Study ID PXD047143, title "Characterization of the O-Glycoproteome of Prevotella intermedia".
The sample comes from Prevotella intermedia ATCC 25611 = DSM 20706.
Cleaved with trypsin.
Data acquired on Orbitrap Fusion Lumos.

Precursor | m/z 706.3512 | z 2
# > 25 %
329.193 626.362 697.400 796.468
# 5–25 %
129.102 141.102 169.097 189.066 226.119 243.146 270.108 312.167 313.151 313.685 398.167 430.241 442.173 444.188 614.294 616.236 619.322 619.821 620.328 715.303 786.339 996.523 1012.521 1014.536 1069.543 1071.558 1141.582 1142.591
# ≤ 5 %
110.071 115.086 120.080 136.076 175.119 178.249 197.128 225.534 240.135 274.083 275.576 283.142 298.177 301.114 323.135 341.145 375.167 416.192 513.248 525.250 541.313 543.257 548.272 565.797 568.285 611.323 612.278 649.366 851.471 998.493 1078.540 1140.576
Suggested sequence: GDPAGW[+31.9898]VAPVTPGR - 0.90
PTMs: dioxidation on W6
Calculated monoisotopic mass: 1410.6892 Da
Error: -0.9 ppm
Matched intensity: 76%
Backbone bonds with an ion: 10 of 13
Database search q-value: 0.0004
Protein: Large ribosomal subunit protein uL16 (rplP, A0A0H5B2S9)
Residues: 89-102
Assigned peaks:
y1 +R 175.12
y3 +PG 329.19
y4 +T 430.24
y6 +PV 626.36
y7 +A 697.40
y8 +V 796.47
y9 +W[+31.9898] 1014.54
y10 +G 1071.56
y11 +A 1142.59
y12^2 +P 620.33
b3 +GDP 270.11
b4 +A 341.15
b5 +G 398.17
b6 +W[+31.9898] 616.24
b7 +V 715.30
b8 +A 786.34
y3-NH3 312.17
y9-H2O 996.52
y12-H2O^2 611.32
b4-H2O 323.14
a4 313.15
int(PA-CO) 141.10
int(PA) 169.10
int(PV) 197.13
int(PAG) 226.12
int(PVT) 298.18
int(GW[+31.9898]V) 375.17
int(PAGW[+31.9898]) 444.19
int(PAGW[+31.9898]V) 543.26
int(PAGW[+31.9898]VA) 614.29